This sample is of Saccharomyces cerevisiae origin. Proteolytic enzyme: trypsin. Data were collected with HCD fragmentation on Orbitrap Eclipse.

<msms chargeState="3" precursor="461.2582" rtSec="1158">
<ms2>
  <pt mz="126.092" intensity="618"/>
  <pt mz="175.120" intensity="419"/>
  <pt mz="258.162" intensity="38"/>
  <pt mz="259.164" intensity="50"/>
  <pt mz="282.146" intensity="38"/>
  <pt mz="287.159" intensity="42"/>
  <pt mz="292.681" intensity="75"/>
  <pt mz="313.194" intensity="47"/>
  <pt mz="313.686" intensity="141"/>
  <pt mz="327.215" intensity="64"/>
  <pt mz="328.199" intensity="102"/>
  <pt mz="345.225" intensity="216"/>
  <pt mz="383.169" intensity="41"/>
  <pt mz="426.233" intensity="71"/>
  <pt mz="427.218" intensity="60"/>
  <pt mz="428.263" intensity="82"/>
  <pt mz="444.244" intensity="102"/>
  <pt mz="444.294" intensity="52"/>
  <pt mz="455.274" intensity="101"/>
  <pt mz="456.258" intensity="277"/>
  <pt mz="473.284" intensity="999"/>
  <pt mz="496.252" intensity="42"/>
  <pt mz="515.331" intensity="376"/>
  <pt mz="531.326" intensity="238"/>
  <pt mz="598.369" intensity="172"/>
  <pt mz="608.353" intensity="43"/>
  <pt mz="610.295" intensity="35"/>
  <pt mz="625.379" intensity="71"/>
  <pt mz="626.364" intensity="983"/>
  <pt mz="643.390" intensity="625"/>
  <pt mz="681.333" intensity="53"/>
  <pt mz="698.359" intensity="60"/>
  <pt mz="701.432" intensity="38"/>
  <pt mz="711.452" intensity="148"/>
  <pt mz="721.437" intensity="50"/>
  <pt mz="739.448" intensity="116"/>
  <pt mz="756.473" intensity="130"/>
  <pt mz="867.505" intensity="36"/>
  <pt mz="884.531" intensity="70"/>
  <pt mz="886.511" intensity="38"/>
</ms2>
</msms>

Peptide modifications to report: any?
Yes; acetylation on K8 and acetylation on K11.

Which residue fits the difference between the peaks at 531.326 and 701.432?
A gap of 170.106 fits lysine (K) with acetylation, residue mass 170.106.

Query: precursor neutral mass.
First m/z − 1.00728, then × 3: 1380.753 Da.

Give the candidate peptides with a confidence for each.
1. ASSHLNAK[+42.0106]SVK[+42.0106]R (probable)

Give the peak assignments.
- K(ac)-NH3 immonium, 126.09
- y(1), 175.12
- y(2)-H2O, 327.22
- y(2)-NH3, 328.20
- y(2), 345.23
- b(4), 383.17
- y(3), 444.29
- b(5), 496.25
- y(4), 531.33
- b(6), 610.30
- b(7), 681.33
- y(5), 701.43
- y(7), 886.51

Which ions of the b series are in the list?
b4, b5, b6 and b7.

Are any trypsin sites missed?
Missed cleavages: none.

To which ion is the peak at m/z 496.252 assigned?
Ion b(5) is the peak at m/z 496.252: the first 5 residues (ASSHL), charge 1+.